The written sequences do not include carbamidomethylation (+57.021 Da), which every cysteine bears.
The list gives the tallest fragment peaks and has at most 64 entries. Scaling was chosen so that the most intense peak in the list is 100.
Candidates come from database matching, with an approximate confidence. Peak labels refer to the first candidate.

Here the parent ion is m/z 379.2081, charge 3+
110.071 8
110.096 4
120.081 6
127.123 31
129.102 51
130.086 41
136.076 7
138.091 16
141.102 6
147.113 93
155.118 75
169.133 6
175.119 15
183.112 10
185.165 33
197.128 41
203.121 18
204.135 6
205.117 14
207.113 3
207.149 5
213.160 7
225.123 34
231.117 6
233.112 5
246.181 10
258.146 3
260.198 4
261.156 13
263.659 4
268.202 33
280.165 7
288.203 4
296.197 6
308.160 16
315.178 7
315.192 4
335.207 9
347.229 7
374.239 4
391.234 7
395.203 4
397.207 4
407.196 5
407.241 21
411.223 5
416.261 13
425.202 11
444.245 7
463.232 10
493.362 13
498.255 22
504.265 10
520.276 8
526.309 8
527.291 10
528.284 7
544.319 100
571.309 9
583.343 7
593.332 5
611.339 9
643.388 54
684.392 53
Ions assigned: y1 (147.11); y2 (204.14); y3 (261.16); y4 (374.24); y10++ (504.27); b3 (391.23); b4 (520.28); y1-H2O (129.10); y1-NH3 (130.09); y6-NH3 (528.28); immonium Y (136.08)
First choice: KYVEAGNLGGK
Chance of being right: 99%
Chemical formula: C50H82N14O16
Monoisotopic mass: 1134.6033 Da
Error: -0.7 ppm
Bonds covered: 7 of 10

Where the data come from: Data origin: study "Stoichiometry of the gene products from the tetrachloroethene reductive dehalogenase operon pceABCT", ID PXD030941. Peptides were generated by digestion with trypsin. The spectra were recorded on Orbitrap Exploris 480.